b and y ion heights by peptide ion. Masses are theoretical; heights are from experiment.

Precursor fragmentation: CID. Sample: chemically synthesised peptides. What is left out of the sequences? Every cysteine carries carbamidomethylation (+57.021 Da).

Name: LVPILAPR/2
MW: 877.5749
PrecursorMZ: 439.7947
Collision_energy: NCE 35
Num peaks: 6
213.160 40 b2
333.719 999 y6(2+)
343.209 10 y3
456.293 20 y4
536.381 10 b5
666.430 130 y6

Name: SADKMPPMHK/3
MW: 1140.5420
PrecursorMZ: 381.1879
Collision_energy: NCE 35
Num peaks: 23
147.113 50 y1
159.076 190 b2
201.603 20 b4(2+)
256.636 10 y4(2+)
267.123 40 b5(2+)
274.103 40 b3
284.172 40 y2
305.163 300 y5(2+)
315.649 150 b6(2+)
364.176 80 b7(2+)
370.683 80 y6(2+)
402.198 170 b4
415.212 250 y3
434.730 160 y7(2+)
492.244 999 y8(2+)
498.225 110 b9(2+)
512.265 619 y4
527.762 260 y9(2+)
533.239 430 b5
609.318 340 y5
630.292 50 b6
740.358 60 y6
858.385 20 b8

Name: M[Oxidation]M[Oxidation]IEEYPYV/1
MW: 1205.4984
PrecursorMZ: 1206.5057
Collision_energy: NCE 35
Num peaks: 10
378.202 20 y3
408.162 40 b3
537.205 90 b4
541.266 70 y4
666.247 160 b5
799.351 20 y6
829.311 999 b6
912.435 10 y7
926.363 40 b7
1089.427 190 b8

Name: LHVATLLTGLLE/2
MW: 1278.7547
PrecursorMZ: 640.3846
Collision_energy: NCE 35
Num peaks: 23
261.145 200 y2
318.197 10 b6(2+)
374.229 20 y3
374.739 50 b7(2+)
421.256 40 b4
425.263 20 b8(2+)
431.250 80 y4
453.774 30 b9(2+)
510.316 589 b10(2+)
522.303 80 b5
532.298 210 y5
566.858 999 b11(2+)
583.843 350 y11(2+)
635.388 30 b6
748.472 250 b7
758.466 60 y7
849.519 180 b8
859.513 30 y8
906.541 90 b9
1019.625 639 b10
1029.619 10 y10
1132.709 170 b11
1166.678 20 y11

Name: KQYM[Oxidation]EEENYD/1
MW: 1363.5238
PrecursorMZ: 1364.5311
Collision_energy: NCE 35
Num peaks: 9
567.260 20 b4
696.302 100 b5
825.345 170 b6
945.314 40 y7
954.387 340 b7
1068.430 360 b8
1108.378 50 y8
1231.494 999 b9
1236.436 100 y9

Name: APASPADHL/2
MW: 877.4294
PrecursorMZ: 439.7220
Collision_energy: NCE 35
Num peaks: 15
169.097 140 b2
240.134 90 b3
269.161 30 y2
276.642 110 y5(2+)
327.166 180 b4
355.677 10 y7(2+)
374.175 130 b8(2+)
404.203 999 y8(2+)
455.225 10 y4
552.278 460 y5
610.283 20 b7
639.310 240 y6
710.347 400 y7
747.342 20 b8
807.400 20 y8

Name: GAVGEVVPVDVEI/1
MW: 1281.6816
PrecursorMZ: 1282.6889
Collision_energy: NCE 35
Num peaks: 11
513.267 50 b6
612.335 230 b7
671.361 999 y6
709.388 40 b8
770.429 140 y7
808.456 120 b9
923.483 250 b10
1022.552 410 b11
1055.562 70 y10
1151.594 450 b12
1225.667 20 y12

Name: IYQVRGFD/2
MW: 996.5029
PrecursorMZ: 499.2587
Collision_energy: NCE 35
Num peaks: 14
277.155 290 b2
281.113 20 y2
338.135 40 y3
361.185 60 y6(2+)
405.213 190 b3
432.740 220 b7(2+)
442.717 110 y7(2+)
494.236 60 y4
593.304 400 y5
660.383 120 b5
717.404 30 b6
721.363 999 y6
864.473 90 b7
884.426 120 y7

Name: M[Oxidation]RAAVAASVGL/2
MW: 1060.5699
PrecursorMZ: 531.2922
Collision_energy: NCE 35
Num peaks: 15
189.123 85 y2
288.192 119 y3
344.184 51 b7(2+)
375.224 169 y4
387.700 135 b8(2+)
437.234 305 b9(2+)
446.261 119 y5
465.745 999 b10(2+)
517.298 119 y6
545.286 169 b5
616.366 152 y7
687.404 322 y8
774.393 288 b8
873.461 203 b9
930.483 68 b10

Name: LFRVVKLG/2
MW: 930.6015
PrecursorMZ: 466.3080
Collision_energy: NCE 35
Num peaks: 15
189.123 150 y2
258.181 20 y5(2+)
261.160 20 b2
317.218 70 y3
336.232 30 y6(2+)
372.250 140 b6(2+)
409.766 60 y7(2+)
416.287 40 y4
417.261 60 b3
428.792 999 b7(2+)
515.355 30 y5
516.329 30 b4
615.398 230 b5
671.456 40 y6
743.493 420 b6